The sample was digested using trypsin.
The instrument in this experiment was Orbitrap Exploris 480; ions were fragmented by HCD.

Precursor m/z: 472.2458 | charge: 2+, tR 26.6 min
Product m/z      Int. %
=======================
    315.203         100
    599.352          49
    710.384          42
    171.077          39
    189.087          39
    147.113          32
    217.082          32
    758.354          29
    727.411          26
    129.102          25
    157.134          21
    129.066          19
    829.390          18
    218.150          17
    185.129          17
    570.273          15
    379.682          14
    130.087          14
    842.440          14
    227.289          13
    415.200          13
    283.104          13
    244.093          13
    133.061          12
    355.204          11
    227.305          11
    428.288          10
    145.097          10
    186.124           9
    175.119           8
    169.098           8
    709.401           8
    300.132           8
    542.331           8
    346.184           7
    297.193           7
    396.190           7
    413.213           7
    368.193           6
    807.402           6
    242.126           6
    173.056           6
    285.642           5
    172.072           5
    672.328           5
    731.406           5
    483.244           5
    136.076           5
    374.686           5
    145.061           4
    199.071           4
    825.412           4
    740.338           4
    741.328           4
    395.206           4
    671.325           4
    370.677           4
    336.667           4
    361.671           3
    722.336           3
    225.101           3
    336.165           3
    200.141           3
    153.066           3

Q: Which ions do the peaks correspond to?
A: y1 +K (147.113), y2 +A (218.150), y3 +P (315.203), y4 +L (428.288), y5 +N (542.331), y6 +G (599.352), y7 +Q (727.411), y8 +D (842.440), b2 +TD (217.082), y1-H2O (129.102), y1-NH3 (130.087), y2-H2O (200.141), y3-H2O (297.193), y7-NH3 (710.384), y8-NH3 (825.412), y8-NH3²⁺ (413.213), b2-H2O (199.071), a2 (189.087), internal PA (169.098), internal GN (172.072), internal DQ (244.093), internal QGN (300.132)

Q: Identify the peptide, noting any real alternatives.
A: TDQGNLPAK 0.99

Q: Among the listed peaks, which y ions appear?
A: y1, y2, y3, y4, y5, y6, y7 and y8.

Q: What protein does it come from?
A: Large ribosomal subunit protein uL2mz, N-terminal part (RPL2-N, P93311), residues 269 to 277; the same sequence is also encoded elsewhere (other genes: 5).

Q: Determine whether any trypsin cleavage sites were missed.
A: Missed sites: 0.

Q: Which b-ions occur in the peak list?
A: b2.